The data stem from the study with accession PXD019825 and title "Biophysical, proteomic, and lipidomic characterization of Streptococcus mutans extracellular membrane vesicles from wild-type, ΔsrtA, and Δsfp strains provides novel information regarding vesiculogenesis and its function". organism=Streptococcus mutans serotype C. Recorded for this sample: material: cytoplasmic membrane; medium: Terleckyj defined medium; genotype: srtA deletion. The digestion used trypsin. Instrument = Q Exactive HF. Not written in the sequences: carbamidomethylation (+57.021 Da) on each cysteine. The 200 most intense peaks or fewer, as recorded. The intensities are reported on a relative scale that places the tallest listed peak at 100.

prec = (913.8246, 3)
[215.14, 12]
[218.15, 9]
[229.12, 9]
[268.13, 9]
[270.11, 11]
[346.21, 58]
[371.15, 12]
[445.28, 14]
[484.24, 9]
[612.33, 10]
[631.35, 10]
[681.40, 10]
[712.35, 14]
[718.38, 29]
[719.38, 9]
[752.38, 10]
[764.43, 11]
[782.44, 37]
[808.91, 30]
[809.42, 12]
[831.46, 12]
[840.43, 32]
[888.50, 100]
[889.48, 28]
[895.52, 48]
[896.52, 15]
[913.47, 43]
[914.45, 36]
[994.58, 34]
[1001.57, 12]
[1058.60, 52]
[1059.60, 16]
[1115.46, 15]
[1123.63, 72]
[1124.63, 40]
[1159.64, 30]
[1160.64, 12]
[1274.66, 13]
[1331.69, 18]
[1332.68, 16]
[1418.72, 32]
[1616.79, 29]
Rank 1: GLIKPGDTIVEPTSGN(deam)TGIGLSWVGAAK
Certainty: secure, 98%
Mods: deamidation on N16; Molecular formula: C122H199N31O40; Mass error: +1.1 ppm; Backbone bonds with an ion: 18 of 27; Source protein: Cysteine synthase (cysK, A0AAX1JZP6); Residues: 60-87; Organism: Streptococcus mutans; Neutral mass: 2738.452 Da
Matched peaks: 215.14 internal-TI; 218.15 y2; 229.12 internal-VE; 270.11 internal-PGD; 346.21 y4; 371.15 internal-PGDT; 445.28 y5; 484.24 internal-PGDTI; 631.35 y6; 681.40 b7; 718.38 y7; 764.43 b8-H2O; 782.44 b8; 808.91 y17^2+; 809.42 y17^2+ iso1; 831.46 y8; 888.50 y9; 895.52 b9; 896.52 b9 iso1; 994.58 b10; 1001.57 y10; 1058.60 y11; 1059.60 y11 iso1; 1123.63 b11; 1124.63 b11 iso1; 1159.64 y12; 1160.64 y12 iso1; 1274.66 y13; 1331.69 y14; 1418.72 y15; 1616.79 y17